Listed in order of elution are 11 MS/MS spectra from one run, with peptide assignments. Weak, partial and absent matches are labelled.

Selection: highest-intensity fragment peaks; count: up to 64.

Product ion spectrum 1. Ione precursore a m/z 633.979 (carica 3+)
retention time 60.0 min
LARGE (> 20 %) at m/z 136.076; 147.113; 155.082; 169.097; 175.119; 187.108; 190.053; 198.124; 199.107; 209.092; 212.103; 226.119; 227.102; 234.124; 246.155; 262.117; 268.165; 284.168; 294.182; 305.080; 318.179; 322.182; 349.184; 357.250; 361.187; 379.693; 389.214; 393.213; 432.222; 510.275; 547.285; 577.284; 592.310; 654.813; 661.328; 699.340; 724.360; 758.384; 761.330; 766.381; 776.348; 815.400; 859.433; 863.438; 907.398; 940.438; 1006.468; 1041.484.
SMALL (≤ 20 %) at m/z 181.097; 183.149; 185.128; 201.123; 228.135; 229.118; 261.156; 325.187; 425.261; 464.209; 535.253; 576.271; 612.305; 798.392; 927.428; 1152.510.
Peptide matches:
1. GPLGPP[+15.9949]GPP[+15.9949]GPEGPNGTAGNK | 0.65
Measured neutral mass: 1898.915 Da
Peak assignments:
* 147.113 = y1
* 155.082 = b2
* 261.156 = y2
* 268.165 = b3
* 318.179 = y3
* 325.187 = b4
* 379.693 = y8 2+
* 389.214 = y4
* 464.209 = y10-NH3 2+
* 535.253 = int(PP[+15.9949]GPP[+15.9949]G)
* 547.285 = y6
* 592.310 = b7
* 654.813 = y14 2+
* 661.328 = y7
* 758.384 = y8
* 815.400 = y9
* 859.433 = b10

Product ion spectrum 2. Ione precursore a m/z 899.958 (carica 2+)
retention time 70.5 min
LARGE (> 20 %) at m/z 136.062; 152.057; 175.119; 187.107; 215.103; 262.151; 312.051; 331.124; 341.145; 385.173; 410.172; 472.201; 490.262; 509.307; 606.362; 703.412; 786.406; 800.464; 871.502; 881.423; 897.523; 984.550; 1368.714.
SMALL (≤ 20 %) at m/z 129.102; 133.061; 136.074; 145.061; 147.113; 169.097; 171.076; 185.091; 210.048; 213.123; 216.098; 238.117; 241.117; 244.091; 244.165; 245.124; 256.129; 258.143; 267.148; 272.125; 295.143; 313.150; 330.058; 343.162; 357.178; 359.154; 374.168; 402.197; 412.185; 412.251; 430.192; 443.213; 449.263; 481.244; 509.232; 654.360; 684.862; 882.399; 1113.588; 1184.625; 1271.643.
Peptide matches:
1. DVSGAPSAESPPPPPPAPK selected as M+1 | 0.99
Formula: C80H124N20O27 | Share of listed intensity explained: 52% | Measured neutral mass: 1797.901 Da (M+1 peak) | Order taken from the database: D1-V2, S3-G4, P6-S7, P16-A17
Peak assignments:
* 129.102 = y1-H2O
* 145.061 = int(SG)
* 147.113 = y1
* 169.097 = int(AP)
* 185.091 = int(PS)
* 187.107 = a2
* 215.103 = b2
* 216.098 = int(SGA)
* 238.117 = int(APS-H2O)
* 244.165 = y2
* 256.129 = int(APS)
* 313.150 = int(SGAP)
* 341.145 = b4-H2O
* 359.154 = b4
* 385.173 = int(PSAE)
* 402.197 = a5
* 412.185 = b5-H2O
* 412.251 = y4
* 430.192 = b5
* 449.263 = y9 2+
* 472.201 = int(PSAES)
* 509.232 = b6-H2O
* 509.307 = y5
* 606.362 = y6
* 684.862 = y14 2+
* 703.412 = y7
* 800.464 = y8
* 897.523 = y9
* 984.550 = y10
* 1113.588 = y11
* 1184.625 = y12
* 1368.714 = y14

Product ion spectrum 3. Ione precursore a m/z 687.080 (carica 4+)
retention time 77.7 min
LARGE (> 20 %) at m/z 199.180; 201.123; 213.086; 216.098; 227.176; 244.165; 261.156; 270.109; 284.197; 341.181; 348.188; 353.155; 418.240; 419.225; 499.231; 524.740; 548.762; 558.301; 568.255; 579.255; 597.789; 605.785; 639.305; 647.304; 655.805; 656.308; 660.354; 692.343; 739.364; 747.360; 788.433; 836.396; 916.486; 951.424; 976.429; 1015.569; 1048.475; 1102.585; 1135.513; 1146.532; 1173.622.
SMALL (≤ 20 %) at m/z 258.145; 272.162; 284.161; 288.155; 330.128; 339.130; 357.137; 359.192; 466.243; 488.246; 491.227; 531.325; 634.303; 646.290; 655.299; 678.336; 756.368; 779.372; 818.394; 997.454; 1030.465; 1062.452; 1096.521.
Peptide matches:
1. TNHIGH[+15.9949]TGYVNTVTVSPDGSLC[+57.0215]ASGGK | 0.65
Measured neutral mass: 2744.291 Da
Peak assignments:
* 201.123 = int(TV)
* 213.086 = int(PD)
* 216.098 = b2
* 258.145 = int(GSL)
* 261.156 = y3
* 270.109 = int(PDG)
* 284.161 = int(VSP)
* 288.155 = int(TVS)
* 348.188 = y4
* 353.155 = b3
* 419.225 = y5
* 466.243 = b4
* 499.231 = b9 2+
* 524.740 = y11 2+
* 548.762 = b10 2+
* 568.255 = y12 2+
* 579.255 = y6
* 605.785 = b11 2+
* 647.304 = b12-H2O 2+
* 656.308 = b12 2+
* 692.343 = y7
* 747.360 = b14-H2O 2+
* 756.368 = b14 2+
* 779.372 = y8
* 818.394 = y9-H2O
* 836.396 = y9
* 951.424 = y10
* 997.454 = b9
* 1030.465 = y11-H2O
* 1048.475 = y11
* 1096.521 = b10
* 1135.513 = y12

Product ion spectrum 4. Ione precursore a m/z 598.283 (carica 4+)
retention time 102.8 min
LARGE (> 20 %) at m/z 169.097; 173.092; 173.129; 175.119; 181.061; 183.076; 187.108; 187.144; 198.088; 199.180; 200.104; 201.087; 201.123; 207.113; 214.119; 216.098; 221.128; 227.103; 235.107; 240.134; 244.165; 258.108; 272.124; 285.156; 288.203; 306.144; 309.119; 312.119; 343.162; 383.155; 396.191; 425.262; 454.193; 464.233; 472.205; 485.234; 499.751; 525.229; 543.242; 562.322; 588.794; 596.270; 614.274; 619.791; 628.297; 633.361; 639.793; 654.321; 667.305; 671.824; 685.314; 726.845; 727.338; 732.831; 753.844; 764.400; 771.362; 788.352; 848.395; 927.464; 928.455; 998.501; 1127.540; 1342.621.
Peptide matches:
1. EAEAAAAAYAQSQEAYMAHHLR selected as M+1 | 0.99
Formula: C102H153N31O34S | Share of listed intensity explained: 78% | Measured neutral mass: 2389.103 Da (M+1 peak) | Order taken from the database: E1-A2, E3-A5, A10-Q11
Peak assignments:
* 173.092 = a2
* 175.119 = y1
* 183.076 = b2-H2O
* 198.088 = int(QS-H2O)
* 200.104 = int(AQ)
* 201.087 = b2
* 207.113 = int(AY-CO)
* 214.119 = int(AAA)
* 216.098 = int(QS)
* 235.107 = int(AY)
* 258.108 = int(QE)
* 272.124 = int(AEA)
* 285.156 = int(AAAA)
* 288.203 = y2
* 306.144 = int(AAY)
* 312.119 = b3-H2O
* 343.162 = int(AEAA)
* 383.155 = b4-H2O
* 425.262 = y3
* 454.193 = b5-H2O
* 464.233 = y7 2+
* 472.205 = b5
* 499.751 = y8 2+
* 525.229 = b6-H2O
* 543.242 = b6
* 562.322 = y4
* 596.270 = b7-H2O
* 614.274 = b7
* 619.791 = y10-NH3 2+
* 628.297 = y10 2+
* 633.361 = y5
* 667.305 = b8-H2O
* 671.824 = y11 2+
* 685.314 = b8
* 726.845 = y12-H2O 2+
* 727.338 = y12-NH3 2+
* 764.400 = y6
* 771.362 = y13 2+
* 848.395 = b9
* 927.464 = y7
* 998.501 = y8
* 1127.540 = y9
* 1342.621 = y11

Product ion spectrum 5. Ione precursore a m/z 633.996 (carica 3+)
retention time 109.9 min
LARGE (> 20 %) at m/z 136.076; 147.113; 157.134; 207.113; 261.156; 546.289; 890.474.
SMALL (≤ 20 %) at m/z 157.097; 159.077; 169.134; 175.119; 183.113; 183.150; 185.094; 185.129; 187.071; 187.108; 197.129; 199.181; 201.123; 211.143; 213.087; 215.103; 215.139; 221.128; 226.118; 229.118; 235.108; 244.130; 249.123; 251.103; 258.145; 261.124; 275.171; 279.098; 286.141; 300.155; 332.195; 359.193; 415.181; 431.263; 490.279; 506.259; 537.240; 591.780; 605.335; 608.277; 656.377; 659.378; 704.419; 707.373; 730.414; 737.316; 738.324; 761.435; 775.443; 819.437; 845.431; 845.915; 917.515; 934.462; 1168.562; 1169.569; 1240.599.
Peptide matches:
1. AYVRLTADYDALDVANK selected as M+2 | 0.99
Formula: C84H132N22O28 | Share of listed intensity explained: 67% | Measured neutral mass: 1898.966 Da (M+2 peak) | Order taken from the database: A1-Y2, V3-R4, L5-T6
Peak assignments:
* 136.076 = imm Y
* 147.113 = y1
* 157.134 = int(AL-CO)
* 159.077 = int(AD-CO)
* 185.129 = int(AL)
* 187.071 = int(AD)
* 187.108 = int(DV-CO)
* 197.129 = int(LT-H2O)
* 201.123 = int(LD-CO)
* 207.113 = a2
* 215.103 = int(DV)
* 215.139 = int(LT)
* 229.118 = int(LD)
* 235.108 = b2
* 244.130 = y2-NH3
* 251.103 = int(DY-CO)
* 261.156 = y2
* 279.098 = int(DY)
* 286.141 = int(DVA)
* 300.155 = int(DAL)
* 332.195 = y3
* 415.181 = int(DALD)
* 431.263 = y4
* 490.279 = b4
* 546.289 = y5
* 659.378 = y6
* 704.419 = b6
* 730.414 = y7
* 775.443 = b7
* 845.431 = y8
* 890.474 = b8
* 1168.562 = b10
* 1169.569 = b10 iso1

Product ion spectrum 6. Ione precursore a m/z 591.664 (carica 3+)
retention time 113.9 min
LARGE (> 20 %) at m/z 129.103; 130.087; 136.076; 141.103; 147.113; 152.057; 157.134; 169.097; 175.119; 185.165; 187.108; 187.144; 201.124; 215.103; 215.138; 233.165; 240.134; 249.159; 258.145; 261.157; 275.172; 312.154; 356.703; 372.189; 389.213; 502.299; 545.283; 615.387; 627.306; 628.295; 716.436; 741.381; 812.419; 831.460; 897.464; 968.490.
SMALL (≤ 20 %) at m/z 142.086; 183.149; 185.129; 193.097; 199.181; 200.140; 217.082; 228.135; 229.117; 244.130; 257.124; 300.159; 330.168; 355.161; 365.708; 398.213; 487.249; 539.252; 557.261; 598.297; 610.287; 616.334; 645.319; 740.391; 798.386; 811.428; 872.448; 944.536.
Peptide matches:
1. QTGK[+58.0055]TAIAIDTIINQK | 0.70
Measured neutral mass: 1771.970 Da
Peak assignments:
* 129.103 = y1-H2O
* 130.087 = y1-NH3
* 147.113 = y1
* 258.145 = y2-NH3
* 275.172 = y2
* 312.154 = int(IDT-H2O)
* 330.168 = int(IDT)
* 372.189 = y3-NH3
* 389.213 = y3
* 502.299 = y4
* 557.261 = b5-NH3
* 615.387 = y5
* 627.306 = b6-H2O
* 628.295 = b6-NH3
* 645.319 = b6
* 716.436 = y6
* 740.391 = b7-H2O
* 741.381 = b7-NH3
* 811.428 = b8-H2O
* 812.419 = b8-NH3
* 831.460 = y7
* 944.536 = y8

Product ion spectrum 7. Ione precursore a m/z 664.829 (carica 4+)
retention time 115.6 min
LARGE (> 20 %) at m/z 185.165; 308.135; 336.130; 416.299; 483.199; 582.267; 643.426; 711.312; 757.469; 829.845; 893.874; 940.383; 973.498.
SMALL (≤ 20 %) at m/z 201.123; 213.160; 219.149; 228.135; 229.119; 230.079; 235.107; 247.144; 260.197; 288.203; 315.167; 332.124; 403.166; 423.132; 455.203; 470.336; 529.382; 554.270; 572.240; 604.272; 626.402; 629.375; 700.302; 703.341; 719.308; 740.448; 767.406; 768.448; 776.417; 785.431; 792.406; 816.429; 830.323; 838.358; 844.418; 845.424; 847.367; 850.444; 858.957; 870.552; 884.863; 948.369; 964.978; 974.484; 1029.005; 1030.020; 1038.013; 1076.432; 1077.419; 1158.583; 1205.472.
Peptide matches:
1. TN[-17.0265]HFVEGGDFGNREDQINNLLRK | 0.70
Measured neutral mass: 2655.287 Da
Peak assignments:
* 201.123 = int(VE-CO)
* 219.149 = int(FV-CO)
* 228.135 = int(IN)
* 229.119 = int(VE)
* 230.079 = int(GGD)
* 247.144 = int(FV)
* 308.135 = a3
* 336.130 = b3
* 416.299 = y3
* 455.203 = a4
* 483.199 = b4
* 529.382 = y4
* 554.270 = a5
* 582.267 = b5
* 626.402 = y5-NH3
* 643.426 = y5
* 711.312 = b6
* 740.448 = y6-NH3
* 757.469 = y6
* 776.417 = y13-H2O 2+
* 785.431 = y13 2+
* 829.845 = b15 2+
* 850.444 = y14-NH3 2+
* 858.957 = y14 2+
* 870.552 = y7
* 884.863 = b16-H2O 2+
* 893.874 = b16 2+
* 940.383 = b9
* 964.978 = y17-NH3 2+
* 973.498 = y17 2+
* 1029.005 = y18-H2O 2+
* 1038.013 = y18 2+

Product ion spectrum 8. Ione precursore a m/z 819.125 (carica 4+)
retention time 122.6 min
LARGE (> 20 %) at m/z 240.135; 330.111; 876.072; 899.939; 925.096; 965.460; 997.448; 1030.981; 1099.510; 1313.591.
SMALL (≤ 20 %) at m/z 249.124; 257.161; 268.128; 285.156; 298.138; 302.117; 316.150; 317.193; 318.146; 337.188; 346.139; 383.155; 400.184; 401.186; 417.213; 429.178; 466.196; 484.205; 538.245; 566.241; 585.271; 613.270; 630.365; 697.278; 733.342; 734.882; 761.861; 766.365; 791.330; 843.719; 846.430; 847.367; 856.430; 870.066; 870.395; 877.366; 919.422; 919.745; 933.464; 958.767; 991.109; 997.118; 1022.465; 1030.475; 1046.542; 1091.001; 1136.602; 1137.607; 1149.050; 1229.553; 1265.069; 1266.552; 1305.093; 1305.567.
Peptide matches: no confident match
Measured neutral mass: 3272.471 Da

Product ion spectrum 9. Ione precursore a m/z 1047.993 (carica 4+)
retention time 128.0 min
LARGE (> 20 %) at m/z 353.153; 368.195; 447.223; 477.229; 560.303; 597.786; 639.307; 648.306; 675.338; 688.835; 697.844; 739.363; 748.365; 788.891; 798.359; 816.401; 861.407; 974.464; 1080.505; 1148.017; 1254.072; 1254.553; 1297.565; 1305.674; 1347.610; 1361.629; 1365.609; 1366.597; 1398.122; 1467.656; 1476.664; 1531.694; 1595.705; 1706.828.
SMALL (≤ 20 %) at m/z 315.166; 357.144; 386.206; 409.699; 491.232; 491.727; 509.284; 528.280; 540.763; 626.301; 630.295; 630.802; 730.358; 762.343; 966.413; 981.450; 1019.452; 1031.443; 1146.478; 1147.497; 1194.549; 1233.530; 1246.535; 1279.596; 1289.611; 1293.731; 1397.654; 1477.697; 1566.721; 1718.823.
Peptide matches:
1. TNHIGHTGYVNTVTVSPDGSLC[+57.0215]ASGGKDGQ[+0.9840]AMLWDLNEGK selected as M+1 | 0.90
Formula: C177H275N51O63S2 | Share of listed intensity explained: 56% | Measured neutral mass: 4187.943 Da (M+1 peak) | Order taken from the database: T1-H3, I4-G8, P17-D18, G19-L21, C22-L33, N37-K40
Peak assignments:
* 315.166 = y3-H2O
* 353.153 = b3
* 409.699 = b8 2+
* 447.223 = y4
* 491.232 = b9 2+
* 528.280 = int(LWDL)
* 540.763 = b10 2+
* 560.303 = y5
* 597.786 = b11 2+
* 639.307 = b12-H2O 2+
* 648.306 = b12 2+
* 675.338 = y6
* 688.835 = b13-H2O 2+
* 697.844 = b13 2+
* 739.363 = b14-H2O 2+
* 748.365 = b14 2+
* 788.891 = b15-H2O 2+
* 861.407 = y7
* 981.450 = b9
* 1019.452 = y19 2+
* 1080.505 = b10
* 1148.017 = y22 2+
* 1194.549 = b11
* 1254.072 = y24 2+
* 1297.565 = y25 2+
* 1347.610 = b27-NH3 2+
* 1397.654 = y27 2+
* 1477.697 = b14-H2O
* 1595.705 = y31-NH3 2+

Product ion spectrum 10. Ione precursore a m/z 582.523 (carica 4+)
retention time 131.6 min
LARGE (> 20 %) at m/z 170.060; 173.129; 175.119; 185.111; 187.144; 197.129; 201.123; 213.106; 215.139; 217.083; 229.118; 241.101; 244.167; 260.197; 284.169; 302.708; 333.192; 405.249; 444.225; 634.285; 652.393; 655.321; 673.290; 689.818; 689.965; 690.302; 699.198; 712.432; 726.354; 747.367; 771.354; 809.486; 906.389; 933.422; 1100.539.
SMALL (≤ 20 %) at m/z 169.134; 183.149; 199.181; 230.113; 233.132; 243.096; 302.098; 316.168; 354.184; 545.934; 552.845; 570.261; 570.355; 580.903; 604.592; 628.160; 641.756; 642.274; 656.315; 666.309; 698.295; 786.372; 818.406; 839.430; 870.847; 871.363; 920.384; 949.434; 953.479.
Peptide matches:
1. TREGNDLYHEMIEGGVIDLK + a calcium ion in place of two protons (+37.947 Da) (site open) | 0.40
Measured neutral mass: 2326.063 Da
Peak assignments:
* 260.197 = y2
* 444.225 = b4
* 570.355 = y5-NH3
* 580.903 = b15 3+
* 673.290 = b6
* 689.818 = y12 2+
* 689.965 = b18 3+
* 690.302 = b18 3+ iso1
* 771.354 = y13 2+
* 786.372 = b7
* 870.847 = b15 2+
* 920.384 = b16 2+
* 933.422 = y16-H2O 2+
* 949.434 = b8

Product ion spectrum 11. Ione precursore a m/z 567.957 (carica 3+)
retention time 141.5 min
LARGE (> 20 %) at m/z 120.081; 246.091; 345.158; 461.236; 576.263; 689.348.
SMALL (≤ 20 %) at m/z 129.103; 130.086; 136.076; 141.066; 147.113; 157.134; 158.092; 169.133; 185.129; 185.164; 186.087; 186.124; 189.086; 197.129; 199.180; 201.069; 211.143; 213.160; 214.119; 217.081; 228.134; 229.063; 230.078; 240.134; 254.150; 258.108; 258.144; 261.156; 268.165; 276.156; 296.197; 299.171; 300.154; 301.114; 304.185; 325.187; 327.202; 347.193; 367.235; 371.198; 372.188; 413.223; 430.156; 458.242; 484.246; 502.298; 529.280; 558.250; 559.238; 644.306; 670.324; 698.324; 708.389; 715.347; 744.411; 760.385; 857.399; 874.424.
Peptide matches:
1. MNVLADALNAIN[+0.9840]NAEK | 0.85
2. MNVLADALNAINN[+0.9840]AEK | 0.10
Formula: C71H120N20O26S | Share of listed intensity explained: 76% | Measured neutral mass: 1700.849 Da | Order taken from the database: M1-N2
Peak assignments (best match):
* 129.103 = y1-H2O
* 130.086 = y1-NH3
* 147.113 = y1
* 157.134 = int(LA-CO)
* 158.092 = int(NA-CO)
* 185.129 = int(LA)
* 185.164 = int(VL-CO)
* 186.087 = int(NA)
* 186.124 = int(NV-CO)
* 213.160 = int(VL)
* 214.119 = int(NV)
* 228.134 = int(LN)
* 229.063 = b2-NH3
* 230.078 = int(N[+0.9840]N)
* 246.091 = b2
* 258.108 = int(ADA)
* 258.144 = y2-H2O
* 276.156 = y2
* 299.171 = int(ALN)
* 300.154 = int(LAD)
* 301.114 = int(N[+0.9840]NA)
* 327.202 = int(NVL)
* 345.158 = b3
* 347.193 = y3
* 430.156 = int(N[+0.9840]NAE)
* 458.242 = b4
* 461.236 = y4
* 529.280 = b5
* 558.250 = y5-H2O
* 559.238 = y5-NH3
* 576.263 = y5
* 644.306 = b6
* 689.348 = y6
* 698.324 = b7-NH3
* 715.347 = b7
* 760.385 = y7
* 857.399 = y8-NH3
* 874.424 = y8

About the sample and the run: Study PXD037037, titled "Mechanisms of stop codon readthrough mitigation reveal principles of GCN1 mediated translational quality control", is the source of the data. Species in the dataset: Caenorhabditis elegans and Homo sapiens. The protein sample was treated with trypsin for digestion. These are HCD spectra acquired on Q Exactive HF.